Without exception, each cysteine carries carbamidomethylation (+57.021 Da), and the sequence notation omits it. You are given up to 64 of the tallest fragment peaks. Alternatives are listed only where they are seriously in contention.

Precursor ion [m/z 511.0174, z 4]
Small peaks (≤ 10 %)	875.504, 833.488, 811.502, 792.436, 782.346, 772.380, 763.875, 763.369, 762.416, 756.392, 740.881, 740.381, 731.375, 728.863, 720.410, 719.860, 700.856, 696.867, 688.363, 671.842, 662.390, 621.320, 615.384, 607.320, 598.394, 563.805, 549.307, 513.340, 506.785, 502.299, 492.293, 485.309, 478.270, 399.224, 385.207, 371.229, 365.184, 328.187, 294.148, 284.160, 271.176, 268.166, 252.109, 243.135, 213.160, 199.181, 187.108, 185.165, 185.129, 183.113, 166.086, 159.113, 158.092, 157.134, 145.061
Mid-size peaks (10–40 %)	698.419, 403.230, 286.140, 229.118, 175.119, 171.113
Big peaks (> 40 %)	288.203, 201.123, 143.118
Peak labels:
175.119: y1
288.203: y2
403.230: y3
502.299: y4
615.384: y5
762.416: y6
875.504: y7
506.785: y8²⁺
563.805: y9²⁺
621.320: y10²⁺
671.842: y11²⁺
728.863: y13²⁺
772.380: y14²⁺
171.113: b2
286.140: b3
399.224: b4
158.092: y1-NH3
271.176: y2-NH3
698.419: y6-CH4SO
811.502: y7-CH4SO
696.867: y13-CH4SO²⁺
719.860: y13-H2O²⁺
740.381: y14-CH4SO²⁺
763.369: y14-H2O²⁺
763.875: y14-NH3²⁺
143.118: a2
371.229: a4
145.061: internal SG
159.113: internal VS-CO
185.165: internal LV-CO
187.108: internal VS
201.123: internal ID-CO
213.160: internal LV
229.118: internal ID
252.109: internal NH
328.187: internal DLV
740.881: y14-CH4SO²⁺ isotope
Assignment: GIDLVSGGTDNHLM[Oxidation]LVDLR
Reliability: very high, 99%
Mods: oxidation on M14; Formula: C86H145N25O30S; Calculated monoisotopic mass: 2040.0310 Da; Intensity explained: 80%; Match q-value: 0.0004; Source protein: Serine hydroxymethyltransferase (glyA, A3DEB1); Position in protein: 303-321; Stretches of unproven order: G1-I2
Further peaks fit a co-eluting peptide: VALETNQLIALAM[Oxidation]K/3 at m/z 510.96, with y2 294.148, y3 365.184, y4 478.270, y5 549.307, y6 662.390, b7 756.392

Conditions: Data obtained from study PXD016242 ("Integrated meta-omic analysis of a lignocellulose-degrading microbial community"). Sample details: organism: SEM1b microbial consortium (Ruminiclostridium thermocellum, Coprothermobacter proteolyticus, Methanothermobacter thermautotrophicus and others); material: cells from culture; medium: spruce cellulose medium; time: 38 h. The proteins were cleaved with trypsin. The measurements used Q Exactive as the mass spectrometer and HCD for fragmentation.